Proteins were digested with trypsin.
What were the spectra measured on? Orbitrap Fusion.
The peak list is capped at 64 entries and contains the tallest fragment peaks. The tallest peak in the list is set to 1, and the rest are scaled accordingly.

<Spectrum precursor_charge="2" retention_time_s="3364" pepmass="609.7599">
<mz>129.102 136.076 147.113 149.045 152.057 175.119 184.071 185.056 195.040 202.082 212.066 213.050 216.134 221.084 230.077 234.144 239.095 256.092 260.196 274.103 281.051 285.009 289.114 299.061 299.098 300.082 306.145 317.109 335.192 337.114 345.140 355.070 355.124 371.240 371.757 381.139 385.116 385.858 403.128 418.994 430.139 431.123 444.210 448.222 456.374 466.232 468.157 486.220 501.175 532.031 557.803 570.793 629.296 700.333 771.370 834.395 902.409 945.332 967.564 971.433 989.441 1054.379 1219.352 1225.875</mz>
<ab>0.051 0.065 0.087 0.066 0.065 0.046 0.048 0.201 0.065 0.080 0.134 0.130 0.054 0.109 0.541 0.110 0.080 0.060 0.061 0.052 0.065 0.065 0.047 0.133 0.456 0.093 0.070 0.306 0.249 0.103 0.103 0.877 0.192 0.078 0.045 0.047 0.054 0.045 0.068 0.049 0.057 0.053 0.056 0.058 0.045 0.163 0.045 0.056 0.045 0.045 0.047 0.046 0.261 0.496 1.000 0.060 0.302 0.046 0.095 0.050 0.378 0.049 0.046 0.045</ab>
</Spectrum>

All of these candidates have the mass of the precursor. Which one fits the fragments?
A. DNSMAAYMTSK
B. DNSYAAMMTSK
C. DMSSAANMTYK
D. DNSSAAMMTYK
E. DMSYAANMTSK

Choose A, DNSMAAYMTSK. Matched b and y fragment ions: 11 for A, 8 for B, 1 for C, 5 for D and 4 for E.

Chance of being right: 0.99
Peak assignments: 129.102 -> y1-H2O, 136.076 -> Imm-Y, 147.113 -> y1, 202.082 -> a2, 212.066 -> b2-H2O, 213.050 -> b2-NH3, 216.134 -> y2-H2O, 230.077 -> b2, 234.144 -> y2, 289.114 -> a3, 299.098 -> b3-H2O, 300.082 -> b3-NH3, 306.145 -> y5-H2O 2+, 317.109 -> b3, 335.192 -> y3, 430.139 -> b4-H2O, 431.123 -> b4-NH3, 448.222 -> y4-H2O, 466.232 -> y4, 486.220 -> y9-H2O 2+, 501.175 -> b5-H2O, 629.296 -> y5, 700.333 -> y6, 771.370 -> y7, 902.409 -> y8, 971.433 -> y9-H2O, 989.441 -> y9